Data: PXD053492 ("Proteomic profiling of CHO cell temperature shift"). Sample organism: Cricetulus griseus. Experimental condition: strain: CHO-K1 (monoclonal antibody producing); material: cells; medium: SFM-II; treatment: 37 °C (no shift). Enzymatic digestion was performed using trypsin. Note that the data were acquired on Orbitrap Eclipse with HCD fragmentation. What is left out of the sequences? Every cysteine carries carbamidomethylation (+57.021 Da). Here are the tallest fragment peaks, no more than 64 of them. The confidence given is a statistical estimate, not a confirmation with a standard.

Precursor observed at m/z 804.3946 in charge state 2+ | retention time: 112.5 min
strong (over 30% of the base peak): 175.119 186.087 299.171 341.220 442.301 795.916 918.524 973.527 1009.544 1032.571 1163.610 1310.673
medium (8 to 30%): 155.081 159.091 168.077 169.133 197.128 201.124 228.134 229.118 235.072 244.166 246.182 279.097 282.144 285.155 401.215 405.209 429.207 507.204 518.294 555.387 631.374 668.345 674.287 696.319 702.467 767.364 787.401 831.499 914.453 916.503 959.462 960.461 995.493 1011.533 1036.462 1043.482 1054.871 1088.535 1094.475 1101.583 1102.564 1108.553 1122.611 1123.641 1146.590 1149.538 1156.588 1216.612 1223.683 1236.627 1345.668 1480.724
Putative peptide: YDLDQGLGDLLTER
Posterior probability: 99%
Other contenders: none in contention
Mods: none
Formula: C69H110N18O26
Mass error: -5.7 ppm
Explained intensity: 16%
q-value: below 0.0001
Neutral mass: 1606.775 Da
Residues whose order the peaks leave open: Y1-D2, L7-D9, T12-E13
Peak labels: {"175.119": "y1", "279.097": "b2", "405.209": "y3", "507.204": "b4", "518.294": "y4", "631.374": "y5", "916.503": "y8", "973.527": "y9", "1101.583": "y10", "1216.612": "y11"}